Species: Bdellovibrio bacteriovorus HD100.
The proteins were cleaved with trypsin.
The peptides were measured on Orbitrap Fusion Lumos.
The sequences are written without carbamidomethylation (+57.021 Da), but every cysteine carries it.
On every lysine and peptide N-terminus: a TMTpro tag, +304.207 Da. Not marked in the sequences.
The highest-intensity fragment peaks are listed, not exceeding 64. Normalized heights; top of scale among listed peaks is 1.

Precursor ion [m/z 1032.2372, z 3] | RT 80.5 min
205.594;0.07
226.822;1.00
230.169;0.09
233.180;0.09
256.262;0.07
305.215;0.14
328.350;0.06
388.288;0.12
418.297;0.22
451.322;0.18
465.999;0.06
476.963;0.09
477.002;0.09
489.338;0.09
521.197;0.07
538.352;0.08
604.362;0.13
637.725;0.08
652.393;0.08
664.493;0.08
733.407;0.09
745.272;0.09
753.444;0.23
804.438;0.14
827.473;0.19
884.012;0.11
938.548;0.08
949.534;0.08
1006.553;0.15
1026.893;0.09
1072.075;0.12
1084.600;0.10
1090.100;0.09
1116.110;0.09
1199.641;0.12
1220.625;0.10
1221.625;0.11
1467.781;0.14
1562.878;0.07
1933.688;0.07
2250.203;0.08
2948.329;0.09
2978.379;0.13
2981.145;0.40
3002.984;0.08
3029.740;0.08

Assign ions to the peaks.
- 451.32: y1+
- 538.35: y2+
- 652.39: y3+
- 753.44: y4+
- 1084.60: y7+
- 418.30: b1+
- 489.34: b2+
- 604.36: b3+
- 733.41: b4+
- 804.44: b5+
- 1220.63: b9+
- 305.22: whole tag
- 1221.63: b9+ M+1

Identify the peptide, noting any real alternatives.
IADEAITSDKLMNMSITNSK [almost certain, 99%]

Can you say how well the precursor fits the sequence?
With a calculated m/z of 1032.2363, the error comes to +0.8 ppm.